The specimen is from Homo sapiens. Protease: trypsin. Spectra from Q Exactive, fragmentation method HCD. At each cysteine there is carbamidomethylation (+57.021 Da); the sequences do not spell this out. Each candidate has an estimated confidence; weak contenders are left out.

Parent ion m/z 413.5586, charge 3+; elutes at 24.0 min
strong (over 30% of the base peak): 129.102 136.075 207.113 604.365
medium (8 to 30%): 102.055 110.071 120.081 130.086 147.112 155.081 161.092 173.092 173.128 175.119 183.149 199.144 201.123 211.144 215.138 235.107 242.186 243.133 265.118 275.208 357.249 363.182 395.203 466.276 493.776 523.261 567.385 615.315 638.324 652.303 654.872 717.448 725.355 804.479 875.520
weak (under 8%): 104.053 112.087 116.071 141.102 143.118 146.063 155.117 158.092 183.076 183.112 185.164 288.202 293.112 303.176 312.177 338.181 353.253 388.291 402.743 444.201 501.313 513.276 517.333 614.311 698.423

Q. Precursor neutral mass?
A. Applying (m/z − 1.00728) × 3 yields 1237.654 Da.

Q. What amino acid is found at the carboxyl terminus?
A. K, that is, lysine.

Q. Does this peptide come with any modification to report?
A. Nope.

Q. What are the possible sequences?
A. AYEASLSEIKK [99%]

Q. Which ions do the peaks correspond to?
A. [(147.112, "y1"), (275.208, "y2"), (388.291, "y3"), (517.333, "y4"), (604.365, "y5"), (717.448, "y6"), (804.479, "y7"), (402.743, "y7++"), (875.520, "y8"), (235.107, "b2"), (129.102, "y1-H2O"), (130.086, "y1-NH3"), (493.776, "y9-H2O++"), (207.113, "a2"), (102.055, "immonium E"), (136.075, "immonium Y")]

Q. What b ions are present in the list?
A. b2.

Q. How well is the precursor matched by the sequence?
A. Calculation gives m/z 413.5591, hence an error of -1.2 ppm.

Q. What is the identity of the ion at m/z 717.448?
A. The peak at m/z 717.448 is assigned to y6, which represents the last 6 residues (LSEIKK), charge 1+.

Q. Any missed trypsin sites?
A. Count: 1. Location: after K10.